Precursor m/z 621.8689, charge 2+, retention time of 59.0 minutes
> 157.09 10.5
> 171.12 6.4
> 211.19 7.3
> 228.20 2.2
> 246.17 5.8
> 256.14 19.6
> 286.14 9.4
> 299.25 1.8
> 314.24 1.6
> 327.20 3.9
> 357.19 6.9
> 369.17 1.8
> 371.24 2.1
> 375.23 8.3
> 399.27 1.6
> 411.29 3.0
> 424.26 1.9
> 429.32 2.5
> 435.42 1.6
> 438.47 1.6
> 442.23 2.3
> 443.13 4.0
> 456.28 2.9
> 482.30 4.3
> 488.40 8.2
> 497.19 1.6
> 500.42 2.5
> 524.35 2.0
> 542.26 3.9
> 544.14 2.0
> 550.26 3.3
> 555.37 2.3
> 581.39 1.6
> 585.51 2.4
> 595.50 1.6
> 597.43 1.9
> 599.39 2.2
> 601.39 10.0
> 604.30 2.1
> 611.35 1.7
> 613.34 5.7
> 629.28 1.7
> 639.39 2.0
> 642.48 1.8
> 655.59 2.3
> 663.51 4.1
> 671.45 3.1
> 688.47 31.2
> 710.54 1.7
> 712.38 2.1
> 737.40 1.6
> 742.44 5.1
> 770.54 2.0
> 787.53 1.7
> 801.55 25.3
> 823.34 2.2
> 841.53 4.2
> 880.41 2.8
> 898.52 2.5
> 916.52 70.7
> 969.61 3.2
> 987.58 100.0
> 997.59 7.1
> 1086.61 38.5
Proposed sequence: GVVADLSLIEVK
Confidence: 99%
Not ruled out: none in contention
Modified residues: none | Molecular formula: C56H99N13O18 | Calculated monoisotopic mass: 1241.7231 Da | Mass error: +0.1 ppm | Species: Pogona vitticeps
What each peak is:
157.09	b2+
246.17	y2+
256.14	b3+
327.20	b4+
357.19	y3-H2O+
375.23	y3+
424.26	b5-H2O+
442.23	b5+
488.40	y4+
555.37	b6+
601.39	y5+
671.45	y6-NH3+
688.47	y6+
737.40	b8-H2O+
801.55	y7+
898.52	y8-H2O+
916.52	y8+
987.58	y9+
997.59	b10+
1086.61	y10+

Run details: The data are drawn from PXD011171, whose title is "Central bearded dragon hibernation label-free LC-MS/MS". This one is from Pogona vitticeps. The study profiles transcriptome and proteome changes across the hibernation season in a reptile, the central bearded dragon. Brain, heart and skeletal muscle were taken from three male animals per time point; proteomics compared late hibernation with 2 months post-arousal using label-free quantification. Cleaved with trypsin. Which instrument? Orbitrap Fusion Lumos. The fragment scans are low resolution (about ±0.5 m/z).